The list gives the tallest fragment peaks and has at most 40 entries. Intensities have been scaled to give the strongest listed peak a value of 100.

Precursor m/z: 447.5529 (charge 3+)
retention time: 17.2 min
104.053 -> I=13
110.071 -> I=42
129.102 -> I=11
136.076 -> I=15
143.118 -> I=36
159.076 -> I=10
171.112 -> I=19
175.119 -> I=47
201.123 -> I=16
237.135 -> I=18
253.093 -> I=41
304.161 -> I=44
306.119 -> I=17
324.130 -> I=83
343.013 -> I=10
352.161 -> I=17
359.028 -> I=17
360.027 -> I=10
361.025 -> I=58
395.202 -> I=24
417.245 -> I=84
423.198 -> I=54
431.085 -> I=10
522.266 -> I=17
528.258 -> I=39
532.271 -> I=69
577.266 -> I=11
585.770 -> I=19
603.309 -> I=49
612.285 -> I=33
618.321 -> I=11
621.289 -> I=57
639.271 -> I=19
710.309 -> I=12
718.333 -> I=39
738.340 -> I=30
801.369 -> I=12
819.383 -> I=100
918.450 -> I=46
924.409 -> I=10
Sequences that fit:
- VADHVTDADLER [0.99]
Modifications: none; Calculated mass: 1339.6368 Da; Share of listed intensity explained: 82%; Cleavages seen: 11 of 11; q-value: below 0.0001; Organism: Nezara viridula; Observed mass: 1339.637 Da; Order taken from the database: none
Ion assignments: 110.071 = Imm-H, 143.118 = a2, 171.112 = b2, 175.119 = y1, 201.123 = VT internal, 237.135 = HV internal, 253.093 = DH internal, 304.161 = y2, 324.130 = ADH internal, 352.161 = DHV internal, 395.202 = a4, 417.245 = y3, 423.198 = b4, 522.266 = b5, 528.258 = y9^2+, 532.271 = y4, 585.770 = y10^2+, 603.309 = y5, 612.285 = y11-H2O^2+, 621.289 = y11^2+, 718.333 = y6, 738.340 = b7, 801.369 = y7-H2O, 819.383 = y7, 918.450 = y8, 924.409 = b9

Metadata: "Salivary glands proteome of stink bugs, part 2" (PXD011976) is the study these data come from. Source species: Nezara viridula. Digestion protease: trypsin. Spectra from Q Exactive Plus.